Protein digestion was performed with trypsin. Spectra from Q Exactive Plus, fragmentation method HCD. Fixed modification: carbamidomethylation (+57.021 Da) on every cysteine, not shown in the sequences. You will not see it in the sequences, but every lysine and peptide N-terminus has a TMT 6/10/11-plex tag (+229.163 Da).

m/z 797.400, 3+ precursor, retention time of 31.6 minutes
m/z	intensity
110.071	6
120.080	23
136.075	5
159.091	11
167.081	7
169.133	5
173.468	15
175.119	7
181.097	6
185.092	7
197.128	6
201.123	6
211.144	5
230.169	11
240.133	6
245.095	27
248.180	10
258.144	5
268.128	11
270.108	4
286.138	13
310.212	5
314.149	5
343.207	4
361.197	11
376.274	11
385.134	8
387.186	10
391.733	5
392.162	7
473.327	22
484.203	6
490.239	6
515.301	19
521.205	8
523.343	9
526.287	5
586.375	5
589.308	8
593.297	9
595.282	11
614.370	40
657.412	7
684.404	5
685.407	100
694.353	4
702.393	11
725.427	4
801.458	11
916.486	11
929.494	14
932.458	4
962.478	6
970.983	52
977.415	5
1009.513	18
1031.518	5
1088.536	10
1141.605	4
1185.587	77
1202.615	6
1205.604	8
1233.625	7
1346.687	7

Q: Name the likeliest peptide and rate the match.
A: GVEVAPM(ox)FEPGDDVIVEWR (firm)

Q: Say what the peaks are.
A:
m/z 120.08: immonium F
m/z 159.09: immonium W
m/z 175.12: y1
m/z 230.17: intact tag
m/z 245.10: internal PM(ox)
m/z 270.11: internal PGD
m/z 361.20: y2
m/z 385.13: internal PGDD
m/z 392.16: internal PM(ox)F
m/z 484.20: internal PGDDV
m/z 490.24: y3
m/z 515.30: b3
m/z 521.21: internal PM(ox)FE
m/z 586.38: a4
m/z 589.31: y4
m/z 593.30: y10 2+
m/z 614.37: b4
m/z 657.41: a5
m/z 685.41: b5
m/z 702.39: y5
m/z 801.46: y6
m/z 916.49: y7
m/z 929.49: b7
m/z 1031.52: y8
m/z 1088.54: y9
m/z 1141.61: b9-CH4SO
m/z 1185.59: y10
m/z 1205.60: b9

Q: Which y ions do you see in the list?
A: y1, y2, y3, y4, y5, y6, y7, y8, y9 and y10.

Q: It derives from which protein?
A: Uracil catabolism protein (CTHT_0027580, G0S764, Chaetomium thermophilum), residues 463 to 481.